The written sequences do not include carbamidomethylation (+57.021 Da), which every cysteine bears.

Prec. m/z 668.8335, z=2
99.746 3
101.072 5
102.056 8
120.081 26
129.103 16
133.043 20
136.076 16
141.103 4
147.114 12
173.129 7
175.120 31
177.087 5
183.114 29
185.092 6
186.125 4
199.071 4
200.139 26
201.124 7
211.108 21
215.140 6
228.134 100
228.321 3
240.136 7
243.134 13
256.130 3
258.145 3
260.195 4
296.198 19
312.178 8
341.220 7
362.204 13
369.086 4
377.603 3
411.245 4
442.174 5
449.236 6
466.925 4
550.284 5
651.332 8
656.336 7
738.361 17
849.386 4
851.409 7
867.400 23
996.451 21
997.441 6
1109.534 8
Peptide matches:
- LNIEESTTSSQK (confident)
Modified residues: none; Theoretical neutral mass: 1335.6518 Da; Mass error: +0.5 ppm; From protein: IF rod domain-containing protein (INA, A0ABI7W069); Residues: 487-498; Residues the ladder does not order: L1-N2, S10-Q11
Explained peaks: 147.114 -> y1, 362.204 -> y3, 449.236 -> y4, 550.284 -> y5, 651.332 -> y6, 738.361 -> y7, 867.400 -> y8, 996.451 -> y9, 1109.534 -> y10, 228.134 -> b2, 341.220 -> b3, 129.103 -> y1-H2O, 258.145 -> y2-NH3, 211.108 -> b2-NH3, 200.139 -> a2, 215.140 -> int(IE-CO), 243.134 -> int(IE), 101.072 -> imm(Q), 102.056 -> imm(E)

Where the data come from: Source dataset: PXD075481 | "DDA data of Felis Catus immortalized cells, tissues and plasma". Taxon: Felis catus. Recorded for this sample: material: brain tissue; health: healthy. Digestion enzyme: trypsin. The peptide ions were fragmented by HCD; the mass spectrometer was Q Exactive HF.